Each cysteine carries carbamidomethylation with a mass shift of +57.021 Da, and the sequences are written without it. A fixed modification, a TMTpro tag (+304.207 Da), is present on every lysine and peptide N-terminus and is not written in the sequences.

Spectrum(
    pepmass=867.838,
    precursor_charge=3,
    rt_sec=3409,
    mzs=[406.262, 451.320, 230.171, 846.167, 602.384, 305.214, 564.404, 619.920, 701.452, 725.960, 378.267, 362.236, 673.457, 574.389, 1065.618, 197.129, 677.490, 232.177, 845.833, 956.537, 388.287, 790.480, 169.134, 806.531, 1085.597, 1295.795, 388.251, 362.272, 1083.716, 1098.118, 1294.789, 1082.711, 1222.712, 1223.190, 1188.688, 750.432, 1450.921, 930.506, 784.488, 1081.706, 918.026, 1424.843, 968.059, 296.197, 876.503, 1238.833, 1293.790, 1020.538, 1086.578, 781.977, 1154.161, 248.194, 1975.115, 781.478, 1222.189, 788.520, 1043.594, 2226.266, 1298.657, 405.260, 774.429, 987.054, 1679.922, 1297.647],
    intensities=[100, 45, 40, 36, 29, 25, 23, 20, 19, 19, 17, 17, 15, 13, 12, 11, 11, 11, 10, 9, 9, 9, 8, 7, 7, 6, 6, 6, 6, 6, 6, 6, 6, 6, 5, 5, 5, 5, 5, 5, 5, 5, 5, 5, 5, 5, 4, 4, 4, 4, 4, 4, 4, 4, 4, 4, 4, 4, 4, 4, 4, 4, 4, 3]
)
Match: TPVVM[Oxidation]GDEVDKEILK
Probability correct: 99%
Theoretical neutral mass: 2600.4917 Da; Explained intensity: 53%; Cleavages seen: 9 of 14; Order not shown by the fragments: P2-V3, M5-D7, E8-D10
Explained peaks: 169.134 is int(PV-CO) | 197.129 is int(PV) | 296.197 is int(PVV) | 305.214 is tag ion | 378.267 is a1 | 406.262 is b1 | 451.320 is y1 | 564.404 is y2 | 574.389 is a3 | 602.384 is b3 | 619.920 is y5 2+ | 673.457 is a4 | 677.490 is y3 | 701.452 is b4 | 784.488 is b5-CH4SO | 788.520 is y4-H2O | 806.531 is y4 | 956.537 is b7-CH4SO | 1020.538 is b7 | 1238.833 is y5

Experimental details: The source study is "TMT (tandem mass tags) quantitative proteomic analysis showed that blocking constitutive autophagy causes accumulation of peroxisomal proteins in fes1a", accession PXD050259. The sample analysed here came from Arabidopsis thaliana. Experimental condition: material: seedlings; medium: MS solid medium. Protein cleavage by trypsin. Note that the data were acquired on Q Exactive HF with HCD fragmentation.